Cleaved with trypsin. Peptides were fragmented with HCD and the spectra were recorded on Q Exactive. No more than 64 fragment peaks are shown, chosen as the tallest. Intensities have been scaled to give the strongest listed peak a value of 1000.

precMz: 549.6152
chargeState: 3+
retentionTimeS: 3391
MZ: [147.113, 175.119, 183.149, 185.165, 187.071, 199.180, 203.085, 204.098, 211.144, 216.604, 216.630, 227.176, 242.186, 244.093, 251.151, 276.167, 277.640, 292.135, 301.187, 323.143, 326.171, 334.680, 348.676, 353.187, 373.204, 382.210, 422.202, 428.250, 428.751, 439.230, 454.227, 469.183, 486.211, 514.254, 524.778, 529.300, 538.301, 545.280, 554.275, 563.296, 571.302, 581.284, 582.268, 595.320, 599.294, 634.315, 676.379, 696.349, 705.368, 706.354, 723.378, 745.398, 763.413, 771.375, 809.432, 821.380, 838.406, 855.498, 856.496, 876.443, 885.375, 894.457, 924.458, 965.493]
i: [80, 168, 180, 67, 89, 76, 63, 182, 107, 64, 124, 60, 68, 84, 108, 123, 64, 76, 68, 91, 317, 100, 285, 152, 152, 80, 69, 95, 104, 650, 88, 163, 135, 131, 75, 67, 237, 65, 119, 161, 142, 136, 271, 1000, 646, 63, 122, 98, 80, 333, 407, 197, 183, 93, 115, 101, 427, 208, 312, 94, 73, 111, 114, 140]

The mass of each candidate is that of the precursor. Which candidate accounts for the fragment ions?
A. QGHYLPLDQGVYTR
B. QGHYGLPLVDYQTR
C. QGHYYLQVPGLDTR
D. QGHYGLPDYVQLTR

(A)
Ion matches (b and y): 15 for A, 5 for B, 4 for C and 5 for D.

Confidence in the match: almost certain, 99%
Fragment matches: 175.119 is y1, 183.149 is internal LP-CO, 211.144 is internal LP, 244.093 is internal DQ, 276.167 is y2, 323.143 is b3, 326.171 is internal PLD, 348.676 is b6++, 353.187 is y6-H2O++, 422.202 is y3-NH3, 439.230 is y3, 454.227 is internal PLDQ, 469.183 is b4-NH3, 486.211 is b4, 524.778 is y9++, 538.301 is y4, 571.302 is a5, 581.284 is b5-H2O, 582.268 is b5-NH3, 595.320 is y5, 599.294 is b5, 696.349 is b6, 705.368 is y6-H2O, 706.354 is y6-NH3, 723.378 is y6, 809.432 is b7, 821.380 is y7-NH3, 838.406 is y7, 924.458 is b8